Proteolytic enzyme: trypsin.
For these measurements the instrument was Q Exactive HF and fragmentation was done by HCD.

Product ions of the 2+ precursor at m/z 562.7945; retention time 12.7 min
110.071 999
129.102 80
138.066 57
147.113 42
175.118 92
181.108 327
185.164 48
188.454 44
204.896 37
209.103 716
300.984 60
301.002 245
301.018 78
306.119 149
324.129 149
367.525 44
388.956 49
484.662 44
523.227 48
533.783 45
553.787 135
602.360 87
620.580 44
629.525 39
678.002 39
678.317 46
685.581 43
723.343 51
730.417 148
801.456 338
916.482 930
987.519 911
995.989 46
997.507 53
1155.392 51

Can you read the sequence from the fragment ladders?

Precursor at m/z 562.7945 and 2+, hence neutral mass 1123.574 Da.

y fragments, read from the C-terminus, starting with one water and one proton (19.018):
y1 175.118: +156.100 = R
y ion 602.360: +427.242 = residues left unassigned
y ion 730.417: +128.057 = Q
y ion 801.456: +71.039 = A
y ion 916.482: +115.026 = D
y ion 987.519: +71.037 = A
Gap between the last y ion and the whole peptide (MH+): 137.06 = H

In the b series, reading runs from the N-terminus and begins at a proton (1.007):
b2 209.103: +208.096 = perhaps A + H (order unknown)
b3 324.129: +115.026 = D
b5 523.227: +199.098 = perhaps A + Q (order unknown)
b ion 723.343: +200.116 = perhaps L/I + S, or T + V (order unknown)
Last b -> MH+ - H2O (whole peptide): 383.23 = residues left unassigned

Between the cleavages of b 723.343 and y 175.118, by the precursor mass: 227.13 = perhaps A + R, or L/I + N, or Q + V (order unknown)

Reading, N- to C-terminus: HADAQ<gap 200.116><gap 227.13>R (unresolved stretches are given as masses).

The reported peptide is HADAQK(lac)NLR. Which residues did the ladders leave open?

200.116 Da is K(lac), whose residues add up to 200.116.
227.13 Da is NL, whose residues add up to 227.127.
The peptide's calculated mass is 1123.573 Da.

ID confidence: fairly high, 90%
Marked peaks: 175.118 -> y1+, 602.360 -> y4+, 730.417 -> y5+, 801.456 -> y6+, 916.482 -> y7+, 987.519 -> y8+, 209.103 -> b2+, 324.129 -> b3+, 523.227 -> b5+, 723.343 -> b6+, 306.119 -> b3-H2O+, 181.108 -> a2+, 553.787 -> p-H2O++, 110.071 -> imm. H